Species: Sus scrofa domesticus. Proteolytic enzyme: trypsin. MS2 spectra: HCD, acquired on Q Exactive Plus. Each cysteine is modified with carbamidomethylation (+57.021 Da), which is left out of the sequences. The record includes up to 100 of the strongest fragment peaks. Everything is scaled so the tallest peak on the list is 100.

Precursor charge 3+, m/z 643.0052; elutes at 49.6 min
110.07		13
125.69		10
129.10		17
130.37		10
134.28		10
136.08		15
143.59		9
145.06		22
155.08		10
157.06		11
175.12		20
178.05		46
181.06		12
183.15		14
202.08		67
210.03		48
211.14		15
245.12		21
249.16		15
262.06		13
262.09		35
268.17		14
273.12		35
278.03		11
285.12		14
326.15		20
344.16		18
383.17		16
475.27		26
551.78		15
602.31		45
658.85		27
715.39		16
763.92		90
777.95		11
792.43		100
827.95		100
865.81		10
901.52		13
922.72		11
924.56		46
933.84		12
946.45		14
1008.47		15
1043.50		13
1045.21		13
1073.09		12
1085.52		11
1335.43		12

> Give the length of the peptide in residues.
20 amino acid residues.

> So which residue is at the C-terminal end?
The residue is arginine (R).

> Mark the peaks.
175.12 (y1 +R), 475.27 (y4 +GSR), 551.78 (y10 2+), 602.31 (y11 2+ +T), 658.85 (y12 2+ +L), 715.39 (y13 2+ +L), 763.92 (y14 2+ +P), 792.43 (y15 2+ +G), 827.95 (y16 2+ +A), 145.06 (b2 +SG), 202.08 (b3 +G), 273.12 (b4 +A), 344.16 (b5 +A), 1085.52 (y10-NH3), 326.15 (b5-H2O), 383.17 (b6-H2O), 245.12 (a4), 155.08 (internal GP), 183.15 (internal PL-CO), 211.14 (internal PL), 268.17 (internal GPL)

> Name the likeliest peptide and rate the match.
SGGAAGPLLTPSQSLDGSRR
Certainty: 99%
Close rivals: none found

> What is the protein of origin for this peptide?
Potassium channel tetramerization domain containing 12 (KCTD12, A0A8W4FMQ4), residues 188 to 207 (shared; other genes: 2).

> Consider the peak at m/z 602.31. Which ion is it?
The signal at m/z 602.31 corresponds to y11 2+, namely the last 11 residues (TPSQSLDGSRR), charge 2+.